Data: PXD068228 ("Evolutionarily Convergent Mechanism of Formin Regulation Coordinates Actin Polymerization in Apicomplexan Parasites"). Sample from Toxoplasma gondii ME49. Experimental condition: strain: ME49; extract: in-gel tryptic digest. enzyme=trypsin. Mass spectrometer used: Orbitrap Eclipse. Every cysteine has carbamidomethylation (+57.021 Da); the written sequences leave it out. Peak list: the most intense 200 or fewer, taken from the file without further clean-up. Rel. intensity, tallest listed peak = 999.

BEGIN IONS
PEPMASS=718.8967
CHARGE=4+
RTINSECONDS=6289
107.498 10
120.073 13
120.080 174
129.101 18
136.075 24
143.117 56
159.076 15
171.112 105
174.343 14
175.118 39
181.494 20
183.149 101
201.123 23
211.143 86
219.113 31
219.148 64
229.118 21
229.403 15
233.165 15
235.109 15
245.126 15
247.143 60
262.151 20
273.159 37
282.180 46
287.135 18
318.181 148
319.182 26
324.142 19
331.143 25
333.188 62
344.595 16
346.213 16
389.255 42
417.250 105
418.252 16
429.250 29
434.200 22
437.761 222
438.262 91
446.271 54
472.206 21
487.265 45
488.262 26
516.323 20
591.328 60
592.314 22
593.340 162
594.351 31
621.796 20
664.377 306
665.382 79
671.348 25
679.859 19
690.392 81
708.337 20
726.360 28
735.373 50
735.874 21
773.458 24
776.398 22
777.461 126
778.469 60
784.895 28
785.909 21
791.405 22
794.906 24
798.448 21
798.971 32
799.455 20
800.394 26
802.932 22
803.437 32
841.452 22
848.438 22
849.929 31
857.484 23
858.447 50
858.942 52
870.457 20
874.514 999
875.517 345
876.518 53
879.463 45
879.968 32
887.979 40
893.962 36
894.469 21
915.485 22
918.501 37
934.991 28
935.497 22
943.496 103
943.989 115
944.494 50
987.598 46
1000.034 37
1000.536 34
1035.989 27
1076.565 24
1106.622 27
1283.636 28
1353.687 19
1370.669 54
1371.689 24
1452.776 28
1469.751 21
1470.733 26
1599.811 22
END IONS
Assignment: VAFVVSGLHEGKEVFSAQIPLAFLASR (99%)
Modifications: none
Elemental formula: C134H210N34O36
Calculated mass: 2871.5647 Da
Explained intensity: 73%
Backbone bonds with an ion: 15 of 26
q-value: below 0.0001
Protein match: Transmembrane protein (TGME49_311210, S8EUS1)
Protein's organism: Toxoplasma gondii
Assignments:
175.118	y1
262.151	y2
333.188	y3
446.271	y4
593.340	y5
664.377	y6
777.461	y7
874.514	y8
437.761	y8²⁺
987.598	y9
171.112	b2
318.181	b3
417.250	b4
773.458	b8
1452.776	b14
879.463	b17²⁺
943.496	b18²⁺
1000.034	b19²⁺
245.126	y2-NH3
429.250	y4-NH3
857.484	y8-NH3
870.457	b17-H2O²⁺
143.117	a2
389.255	a4
159.076	internal-SA
183.149	internal-IP-CO
201.123	internal-EV-CO
211.143	internal-IP
219.113	internal-AF
219.148	internal-FV-CO
229.118	internal-EV
235.109	internal-FS
247.143	internal-FV
282.180	internal-PLA
287.135	internal-SAQ
346.213	internal-FVV
434.200	internal-FSAQ
120.080	Imm-F
319.182	b3 iso1
418.252	b4 iso1
438.262	y8²⁺ iso1
665.382	y6 iso1
778.469	y7 iso1
875.517	y8 iso1
876.518	y8 iso2
879.968	b17²⁺ iso1
943.989	b18²⁺ iso1
944.494	b18²⁺ iso2
1000.536	b19²⁺ iso1